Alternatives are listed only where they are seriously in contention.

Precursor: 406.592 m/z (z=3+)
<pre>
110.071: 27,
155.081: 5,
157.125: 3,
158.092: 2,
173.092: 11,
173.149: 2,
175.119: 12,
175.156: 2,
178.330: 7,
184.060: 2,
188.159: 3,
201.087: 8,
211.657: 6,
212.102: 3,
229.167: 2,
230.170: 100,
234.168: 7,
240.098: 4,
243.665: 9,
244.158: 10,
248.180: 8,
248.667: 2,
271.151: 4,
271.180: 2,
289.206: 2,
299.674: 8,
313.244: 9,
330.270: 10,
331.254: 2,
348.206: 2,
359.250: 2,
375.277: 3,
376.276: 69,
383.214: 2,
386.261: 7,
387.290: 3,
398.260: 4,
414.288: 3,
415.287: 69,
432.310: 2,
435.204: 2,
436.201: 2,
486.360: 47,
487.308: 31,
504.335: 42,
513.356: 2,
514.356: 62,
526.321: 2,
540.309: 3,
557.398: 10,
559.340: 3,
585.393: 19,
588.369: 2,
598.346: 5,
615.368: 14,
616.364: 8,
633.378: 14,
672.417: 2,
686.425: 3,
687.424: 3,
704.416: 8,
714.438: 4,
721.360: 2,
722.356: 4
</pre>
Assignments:
376.276	y1 +K(+229.16)
504.335	y2 +Q
633.378	y3 +E
704.416	y4 +A
415.287	b2 +K(+229.16)G
514.356	b3 +V
585.393	b4 +A
714.438	b5 +E
359.250	y1-17
487.308	y2-17
244.158	y2-17^2
615.368	y3-18
398.260	b2-17
330.270	a1
387.290	a2
486.360	a3
557.398	a4
173.092	int. AE-28
201.087	int. AE
230.170	whole tag
Sequences that fit:
* K(+229.16)GVAEQK(+229.16) | 75%
* (+229.16)-KGVAEQK(+229.16) | 5%
Too few site-determining ions to place the modification firmly.

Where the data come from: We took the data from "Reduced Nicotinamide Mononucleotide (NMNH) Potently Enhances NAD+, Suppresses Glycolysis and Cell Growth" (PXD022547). This sample is of Homo sapiens origin. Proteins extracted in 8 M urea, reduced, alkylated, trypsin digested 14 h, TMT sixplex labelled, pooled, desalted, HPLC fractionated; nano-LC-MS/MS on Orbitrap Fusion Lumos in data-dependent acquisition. Experimental condition: material: cultured cells. Proteolytic enzyme: trypsin. Instrument: Orbitrap Fusion Lumos; fragmentation: HCD.